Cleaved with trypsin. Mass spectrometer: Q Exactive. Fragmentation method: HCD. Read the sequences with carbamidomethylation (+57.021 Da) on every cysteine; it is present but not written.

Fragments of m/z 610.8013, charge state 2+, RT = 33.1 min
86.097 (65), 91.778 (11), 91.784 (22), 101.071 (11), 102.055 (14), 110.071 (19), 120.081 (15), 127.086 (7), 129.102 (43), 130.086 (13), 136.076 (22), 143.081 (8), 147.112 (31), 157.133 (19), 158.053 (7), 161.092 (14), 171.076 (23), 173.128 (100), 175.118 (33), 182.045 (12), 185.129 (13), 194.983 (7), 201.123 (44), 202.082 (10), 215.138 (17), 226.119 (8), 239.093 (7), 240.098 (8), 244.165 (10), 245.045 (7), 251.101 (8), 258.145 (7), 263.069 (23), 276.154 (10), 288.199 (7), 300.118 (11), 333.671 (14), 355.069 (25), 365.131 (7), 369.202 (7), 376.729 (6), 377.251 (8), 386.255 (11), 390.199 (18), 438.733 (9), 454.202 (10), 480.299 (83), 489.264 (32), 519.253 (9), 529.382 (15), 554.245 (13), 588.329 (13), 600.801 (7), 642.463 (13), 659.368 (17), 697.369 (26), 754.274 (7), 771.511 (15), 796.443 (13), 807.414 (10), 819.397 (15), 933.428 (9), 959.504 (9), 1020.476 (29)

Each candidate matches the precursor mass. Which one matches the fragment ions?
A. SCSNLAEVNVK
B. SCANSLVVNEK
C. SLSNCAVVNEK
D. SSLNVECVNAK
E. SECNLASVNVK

C, SLSNCAVVNEK.

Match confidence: 99%
Annotated peaks: 86.097 is immonium L/I, 102.055 is immonium E, 129.102 is y1-H2O+, 130.086 is y1-NH3+, 147.112 is y1+, 173.128 is a2+, 201.123 is b2+, 258.145 is y2-H2O+, 276.154 is y2+, 390.199 is y3+, 489.264 is y4+, 588.329 is y5+, 659.368 is y6+, 819.397 is y7+, 1020.476 is y9+